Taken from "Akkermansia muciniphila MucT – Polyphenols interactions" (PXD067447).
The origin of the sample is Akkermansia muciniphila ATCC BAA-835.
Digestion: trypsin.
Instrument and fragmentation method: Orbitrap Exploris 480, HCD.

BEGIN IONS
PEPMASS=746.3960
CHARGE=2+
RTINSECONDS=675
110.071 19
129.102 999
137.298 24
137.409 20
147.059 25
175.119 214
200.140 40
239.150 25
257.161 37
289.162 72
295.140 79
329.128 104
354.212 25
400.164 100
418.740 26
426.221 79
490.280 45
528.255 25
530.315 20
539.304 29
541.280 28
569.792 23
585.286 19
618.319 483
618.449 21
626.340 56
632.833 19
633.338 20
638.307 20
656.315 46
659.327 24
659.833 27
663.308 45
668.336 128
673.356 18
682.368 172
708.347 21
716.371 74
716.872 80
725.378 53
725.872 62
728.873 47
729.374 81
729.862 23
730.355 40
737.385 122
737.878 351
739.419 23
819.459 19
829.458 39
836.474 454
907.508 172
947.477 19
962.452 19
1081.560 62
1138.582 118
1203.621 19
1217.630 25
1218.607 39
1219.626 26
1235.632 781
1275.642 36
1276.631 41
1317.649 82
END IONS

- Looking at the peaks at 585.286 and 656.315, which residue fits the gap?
  Subtraction gives 71.029, which matches the residue mass of alanine (A) (71.037).

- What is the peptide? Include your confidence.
  GAKPGC[+71.0371]APLSIHGGR (fairly high)

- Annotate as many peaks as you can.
  110.071 immonium H; 175.119 y1+; 200.140 int(AK); 239.150 b3-H2O+; 257.161 b3+; 289.162 y3+; 329.128 int(PGC[+71.0371]); 354.212 b4+; 400.164 int(PGC[+71.0371]A); 418.740 y8++; 426.221 y4+; 539.304 y5+; 541.280 y10++; 569.792 y11++; 585.286 b6+; 618.319 y12++; 626.340 y6+; 638.307 b7-H2O+; 656.315 b7+; 673.356 y13-H2O++; 682.368 y13++; 737.385 parent-H2O++; 737.878 parent-NH3++; 739.419 y7+; 836.474 y8+; 907.508 y9+; 1081.560 y10+; 1138.582 y11+; 1203.621 b12+; 1217.630 y12-H2O+; 1218.607 y12-NH3+; 1235.632 y12+

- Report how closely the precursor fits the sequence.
  From the calculated m/z, 746.3961, an error of -0.1 ppm follows.

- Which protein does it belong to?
  3-phosphoshikimate 1-carboxyvinyltransferase (aroA, B2UN97), residues 147 to 161.

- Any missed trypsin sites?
  There are none.